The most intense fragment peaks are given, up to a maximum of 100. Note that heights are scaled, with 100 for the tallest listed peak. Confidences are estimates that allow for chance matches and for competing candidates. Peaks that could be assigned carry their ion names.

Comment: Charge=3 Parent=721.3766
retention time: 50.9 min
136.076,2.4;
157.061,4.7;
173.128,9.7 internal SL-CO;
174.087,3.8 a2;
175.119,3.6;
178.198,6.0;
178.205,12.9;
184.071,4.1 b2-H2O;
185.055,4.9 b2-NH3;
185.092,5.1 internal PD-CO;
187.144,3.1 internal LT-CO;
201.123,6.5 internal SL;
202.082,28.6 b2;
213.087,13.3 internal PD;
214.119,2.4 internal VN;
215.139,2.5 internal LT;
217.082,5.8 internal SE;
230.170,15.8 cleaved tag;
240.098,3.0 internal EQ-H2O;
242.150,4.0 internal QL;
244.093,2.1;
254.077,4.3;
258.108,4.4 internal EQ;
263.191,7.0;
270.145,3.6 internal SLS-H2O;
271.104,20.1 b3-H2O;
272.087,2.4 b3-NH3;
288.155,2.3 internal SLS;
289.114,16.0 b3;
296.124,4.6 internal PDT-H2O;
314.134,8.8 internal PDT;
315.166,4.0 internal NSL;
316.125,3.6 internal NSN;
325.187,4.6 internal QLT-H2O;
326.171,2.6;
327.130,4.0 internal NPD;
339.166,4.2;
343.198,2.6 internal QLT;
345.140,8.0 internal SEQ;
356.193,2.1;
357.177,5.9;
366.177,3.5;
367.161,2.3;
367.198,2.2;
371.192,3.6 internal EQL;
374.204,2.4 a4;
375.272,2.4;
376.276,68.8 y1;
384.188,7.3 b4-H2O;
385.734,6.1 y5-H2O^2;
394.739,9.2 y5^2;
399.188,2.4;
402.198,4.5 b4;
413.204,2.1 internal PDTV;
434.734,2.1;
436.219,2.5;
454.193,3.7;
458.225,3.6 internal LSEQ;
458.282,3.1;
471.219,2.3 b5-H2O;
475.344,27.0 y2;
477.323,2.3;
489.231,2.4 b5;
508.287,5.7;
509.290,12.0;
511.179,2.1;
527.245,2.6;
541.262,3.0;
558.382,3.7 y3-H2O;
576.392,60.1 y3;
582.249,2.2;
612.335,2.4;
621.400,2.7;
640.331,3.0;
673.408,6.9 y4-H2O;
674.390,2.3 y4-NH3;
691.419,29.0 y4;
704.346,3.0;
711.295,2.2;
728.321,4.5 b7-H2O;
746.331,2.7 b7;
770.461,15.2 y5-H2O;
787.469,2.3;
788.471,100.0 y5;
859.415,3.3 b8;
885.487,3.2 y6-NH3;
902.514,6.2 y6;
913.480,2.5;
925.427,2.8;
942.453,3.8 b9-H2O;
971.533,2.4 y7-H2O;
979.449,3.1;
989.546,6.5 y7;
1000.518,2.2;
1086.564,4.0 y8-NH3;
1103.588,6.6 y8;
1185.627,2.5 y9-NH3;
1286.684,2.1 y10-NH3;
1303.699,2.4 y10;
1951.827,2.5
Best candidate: SNSLSEQLTVNSNPDTVK[TMT6plex] (very strong)
Mods: a TMT 6/10/11-plex tag on K18
Formula: C87[13C]4H153N24[15N]O35
Precursor mass error: +0.7 ppm
Protein's organism: Mus musculus
Measured neutral mass: 2161.108 Da
Order not fixed by the main ion series: S1-N2, E6-Q7, T9-V10

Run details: Origin (species): Mus musculus. Conditions of this sample: run type: fraction series; material: liver; genotype: Hlcs floxed; time: 24 h fasted; tmt mix: eGFP-injected control and iCre-injected Hlcs liver knockout; fraction: 23. The digestion used trypsin. How were the spectra acquired? On Orbitrap Fusion Lumos, using HCD.